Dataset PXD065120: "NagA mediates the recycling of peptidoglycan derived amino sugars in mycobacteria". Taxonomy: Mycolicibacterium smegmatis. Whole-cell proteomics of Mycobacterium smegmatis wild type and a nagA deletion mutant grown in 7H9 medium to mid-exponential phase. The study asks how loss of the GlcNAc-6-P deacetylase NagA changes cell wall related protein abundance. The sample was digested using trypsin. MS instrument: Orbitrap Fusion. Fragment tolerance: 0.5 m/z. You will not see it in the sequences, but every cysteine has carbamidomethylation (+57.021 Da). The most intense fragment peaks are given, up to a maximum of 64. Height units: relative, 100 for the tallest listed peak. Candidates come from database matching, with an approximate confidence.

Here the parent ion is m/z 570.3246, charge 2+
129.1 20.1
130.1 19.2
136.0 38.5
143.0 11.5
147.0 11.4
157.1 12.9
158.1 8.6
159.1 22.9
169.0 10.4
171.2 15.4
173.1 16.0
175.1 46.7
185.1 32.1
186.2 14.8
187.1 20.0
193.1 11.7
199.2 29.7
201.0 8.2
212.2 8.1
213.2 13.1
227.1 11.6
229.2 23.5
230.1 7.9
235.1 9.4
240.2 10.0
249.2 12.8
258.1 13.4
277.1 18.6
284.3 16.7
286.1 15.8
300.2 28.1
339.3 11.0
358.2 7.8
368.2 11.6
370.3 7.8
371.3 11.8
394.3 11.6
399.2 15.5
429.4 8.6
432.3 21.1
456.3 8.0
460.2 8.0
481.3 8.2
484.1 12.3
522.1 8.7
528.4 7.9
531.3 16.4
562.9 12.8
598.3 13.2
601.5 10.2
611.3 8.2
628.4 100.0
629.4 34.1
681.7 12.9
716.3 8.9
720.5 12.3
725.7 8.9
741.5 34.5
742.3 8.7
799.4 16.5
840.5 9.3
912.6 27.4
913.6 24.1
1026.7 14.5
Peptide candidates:
* LGEVLPAGLDR - secure
Formula: C50H86N14O16; Monoisotopic mass: 1138.6346 Da; Explained intensity: 34%; Bond coverage: 8 of 10; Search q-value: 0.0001; Source protein: (S)-3-amino-2-methylpropionate transaminase (MSMEI_2427, I7FBL3); Protein positions: 82-92; Species: Mycolicibacterium smegmatis; Order not fixed by the main ion series: G8-D10
Marked peaks: y1-18 (157.1); b2 (171.2); y1 (175.1); b3 (300.2); a4 or y7(2+) (371.3); b4 (399.2); y4 (460.2); y5 (531.3); y6-17 (611.3); y6 (628.4); y6 13C (629.4); y7 (741.5); y7 13C (742.3); y8 (840.5); y10 (1026.7)